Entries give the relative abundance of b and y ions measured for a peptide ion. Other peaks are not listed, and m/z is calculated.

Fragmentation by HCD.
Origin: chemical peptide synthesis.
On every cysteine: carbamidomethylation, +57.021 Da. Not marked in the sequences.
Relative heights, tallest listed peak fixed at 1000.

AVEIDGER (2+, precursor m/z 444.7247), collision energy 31
171.11	420 = b2,
175.12	150 = y1,
238.61	20 = y4^2+,
300.16	90 = b3,
304.16	10 = y2,
361.18	550 = y3,
476.21	370 = y4,
589.29	400 = y5,
718.34	1000 = y6,
817.41	30 = y7

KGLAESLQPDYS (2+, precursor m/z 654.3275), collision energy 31
106.05	20 = y1,
269.11	320 = y2,
299.21	40 = b3,
350.21	20 = b7^2+,
370.24	50 = b4,
384.14	30 = y3,
414.23	30 = b8^2+,
481.19	620 = y4,
499.29	120 = b5,
520.27	20 = b10^2+,
586.32	120 = b6,
601.81	10 = b11^2+,
699.40	260 = b7,
827.46	1000 = b8,
1039.54	460 = b10,
1202.61	20 = b11

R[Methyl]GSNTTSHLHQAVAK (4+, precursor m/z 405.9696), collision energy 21
147.11	70 = y1,
218.15	100 = y2,
228.15	40 = b2,
258.66	70 = y5^2+,
265.64	80 = b5^2+,
301.84	40 = y8^3+,
315.18	160 = b3,
317.22	70 = y3,
327.19	30 = y6^2+,
330.85	70 = y9^3+,
364.54	130 = y10^3+,
369.19	100 = b10^3+,
383.73	60 = y7^2+,
388.26	130 = y4,
398.22	180 = y11^3+,
411.87	200 = b11^3+,
428.21	40 = b8^2+,
429.22	540 = b4,
435.55	210 = b12^3+,
436.23	50 = y12^3+,
452.26	280 = y8^2+,
468.58	90 = b13^3+,
484.75	50 = b9^2+,
492.26	70 = b14^3+,
495.78	1000 = y9^2+,
516.31	90 = y5,
530.27	220 = b5,
546.30	940 = y10^2+,
553.28	200 = b10^2+,
596.83	200 = y11^2+,
631.32	10 = b6,
652.83	50 = b12^2+,
653.37	80 = y6,
702.36	10 = b13^2+,
718.35	10 = b7,
766.46	70 = y7,
968.49	20 = b9

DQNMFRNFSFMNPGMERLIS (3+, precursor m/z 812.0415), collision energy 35
106.05	60 = y1,
219.13	60 = y2,
244.09	270 = b2,
358.14	130 = b3,
451.74	540 = y8^2+,
453.70	30 = b7^2+,
488.32	80 = y4,
489.18	30 = b4,
508.76	10 = y9^2+,
527.23	50 = b8^2+,
570.75	60 = b9^2+,
617.36	80 = y5,
644.28	30 = b10^2+,
748.40	140 = y6,
792.35	30 = b6,
805.42	280 = y7,
899.94	30 = y15^2+,
902.48	1000 = y8,
906.39	50 = b7,
973.47	70 = y16^2+,
1016.52	240 = y9,
1038.99	20 = y17^2+,
1051.95	50 = b17^2+,
1053.46	60 = b8,
1096.02	100 = y18^2+,
1108.50	20 = b18^2+,
1140.49	140 = b9,
1147.56	60 = y10,
1287.56	120 = b10,
1294.63	30 = y11,
1418.60	30 = b11,
1532.64	20 = b12

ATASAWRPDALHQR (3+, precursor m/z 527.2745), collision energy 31
173.09	130 = b2,
175.12	50 = y1,
220.62	20 = y3^2+,
303.18	20 = y2,
440.24	40 = y3,
496.77	30 = y8^2+,
589.81	180 = y9^2+,
624.36	100 = y5,
625.33	230 = y10^2+,
668.85	690 = y11^2+,
704.37	1000 = y12^2+,
754.89	120 = y13^2+

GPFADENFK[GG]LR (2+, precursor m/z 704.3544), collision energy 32
155.08	660 = b2,
175.12	170 = y1,
288.20	140 = y2,
302.15	410 = b3,
373.19	120 = b4,
488.21	80 = b5,
530.34	180 = y3,
553.78	20 = y8^2+,
617.26	20 = b6,
627.32	20 = y9^2+,
675.84	140 = y10^2+,
677.41	220 = y4,
731.30	10 = b7,
791.45	390 = y5,
878.37	10 = b8,
920.49	520 = y6,
1035.52	970 = y7,
1106.56	1000 = y8,
1120.51	10 = b9,
1253.63	500 = y9

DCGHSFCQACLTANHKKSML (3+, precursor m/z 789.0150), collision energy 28
132.10	100 = y1,
263.14	160 = y2,
276.06	210 = b2,
350.17	90 = y3,
372.22	120 = y6^2+,
432.64	180 = b7^2+,
464.76	170 = y8^2+,
470.15	590 = b4,
478.27	330 = y4,
496.67	360 = b8^2+,
515.28	310 = y9^2+,
532.19	580 = b9^2+,
557.18	360 = b5,
571.82	150 = y10^2+,
606.36	370 = y5,
612.20	170 = b10^2+,
651.84	200 = y11^2+,
687.36	200 = y12^2+,
704.25	230 = b6,
719.27	120 = b12^2+,
743.42	270 = y6,
831.40	300 = y14^2+,
857.47	330 = y7,
864.28	240 = b7,
904.93	510 = y15^2+,
928.50	420 = y8,
944.39	410 = b16^2+,
948.45	1000 = y16^2+,
992.33	210 = b8,
1008.44	280 = b17^2+,
1016.98	150 = y17^2+,
1029.55	680 = y9,
1045.49	230 = y18^2+,
1063.37	570 = b9,
1142.64	170 = y10,
1223.40	150 = b10,
1302.67	120 = y11

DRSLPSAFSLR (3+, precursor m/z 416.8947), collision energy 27
175.12	150 = y1,
188.12	10 = y3^2+,
261.66	150 = y4^2+,
272.14	30 = b2,
285.16	60 = b5^2+,
288.20	120 = y2,
328.67	30 = b6^2+,
359.17	150 = b3,
364.19	30 = b7^2+,
375.24	810 = y3,
389.22	110 = y7^2+,
472.25	980 = b4,
522.30	1000 = y4,
569.30	10 = b5,
593.34	360 = y5,
656.34	280 = b6,
680.37	330 = y6,
727.37	300 = b7,
777.43	40 = y7